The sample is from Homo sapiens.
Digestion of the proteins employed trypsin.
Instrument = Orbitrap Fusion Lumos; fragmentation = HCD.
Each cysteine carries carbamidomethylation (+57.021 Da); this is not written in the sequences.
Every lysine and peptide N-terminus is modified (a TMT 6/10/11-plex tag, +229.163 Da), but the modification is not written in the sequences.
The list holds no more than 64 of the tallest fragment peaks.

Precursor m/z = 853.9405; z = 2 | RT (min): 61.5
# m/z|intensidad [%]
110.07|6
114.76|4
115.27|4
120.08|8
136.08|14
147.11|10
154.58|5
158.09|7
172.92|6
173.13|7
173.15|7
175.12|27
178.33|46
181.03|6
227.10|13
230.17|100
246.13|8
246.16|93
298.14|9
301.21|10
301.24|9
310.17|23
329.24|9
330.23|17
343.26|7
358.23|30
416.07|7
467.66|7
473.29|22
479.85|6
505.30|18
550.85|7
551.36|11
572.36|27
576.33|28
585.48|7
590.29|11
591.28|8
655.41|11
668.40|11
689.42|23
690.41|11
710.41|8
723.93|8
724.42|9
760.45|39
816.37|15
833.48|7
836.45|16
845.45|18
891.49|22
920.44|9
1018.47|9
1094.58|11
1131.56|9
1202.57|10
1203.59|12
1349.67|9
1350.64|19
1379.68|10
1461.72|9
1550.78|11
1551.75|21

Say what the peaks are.
175.12 → y1 +R
246.16 → y2 +A
590.29 → y6
816.37 → y8 +PE
1018.47 → y10 +AM
1131.56 → y11 +L
1202.57 → y12 +A
358.23 → b1 +Q
505.30 → b2 +F
576.33 → b3 +A
689.42 → b4 +L
760.45 → b5 +A
891.49 → b6 +M
1461.72 → b12
158.09 → y1-NH3
330.23 → a1
298.14 → internal PEA
120.08 → imm. F
230.17 → intact tag

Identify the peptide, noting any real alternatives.
QFALAMPEATGDAR
Assignment confidence: very high, 99%

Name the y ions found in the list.
y1, y2, y6, y8, y10, y11 and y12.

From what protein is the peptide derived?
Probable cysteine--tRNA ligase, mitochondrial (CARS2, Q9HA77), residues 499 to 512.

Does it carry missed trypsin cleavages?
Zero missed sites.

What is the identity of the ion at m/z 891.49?
m/z 891.49 is b6: the first 6 residues (QFALAM), charge 1+.